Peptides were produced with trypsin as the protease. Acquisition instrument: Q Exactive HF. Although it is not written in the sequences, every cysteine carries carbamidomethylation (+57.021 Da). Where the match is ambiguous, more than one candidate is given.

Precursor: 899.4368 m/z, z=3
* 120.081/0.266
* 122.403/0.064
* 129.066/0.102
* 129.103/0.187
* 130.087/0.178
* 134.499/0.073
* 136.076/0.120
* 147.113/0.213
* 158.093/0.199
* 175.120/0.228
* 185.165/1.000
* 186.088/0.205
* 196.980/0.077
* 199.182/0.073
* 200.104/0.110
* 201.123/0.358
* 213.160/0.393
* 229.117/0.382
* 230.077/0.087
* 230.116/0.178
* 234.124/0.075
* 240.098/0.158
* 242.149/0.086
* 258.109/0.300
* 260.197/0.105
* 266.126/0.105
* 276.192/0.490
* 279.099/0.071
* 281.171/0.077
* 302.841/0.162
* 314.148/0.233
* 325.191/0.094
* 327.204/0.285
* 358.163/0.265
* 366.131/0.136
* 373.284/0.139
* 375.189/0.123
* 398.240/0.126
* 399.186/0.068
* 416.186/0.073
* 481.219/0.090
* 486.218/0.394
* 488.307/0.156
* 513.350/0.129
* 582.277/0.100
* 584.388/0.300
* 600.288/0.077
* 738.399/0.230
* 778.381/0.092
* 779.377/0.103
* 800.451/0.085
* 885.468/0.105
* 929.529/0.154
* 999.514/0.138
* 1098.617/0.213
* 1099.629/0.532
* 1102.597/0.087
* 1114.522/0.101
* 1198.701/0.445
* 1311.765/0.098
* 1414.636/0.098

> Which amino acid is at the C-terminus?
K (lysine).

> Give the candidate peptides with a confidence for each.
LVNAQFSQHQETQADNFSYDLLK (very high, 99%)

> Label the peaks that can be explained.
185.17 is a2; 213.16 is b2; 327.20 is b3; 120.08 is imm. F; 314.15 is int NAQ; 738.40 is y6; 147.11 is y1; 129.10 is y1-H2O; 130.09 is y1-NH3; 488.31 is y4; 373.28 is y3; 999.51 is y8; 366.13 is int SYD; 398.24 is b4; 136.08 is imm. Y; 260.20 is y2; 885.47 is y7; 1114.52 is y9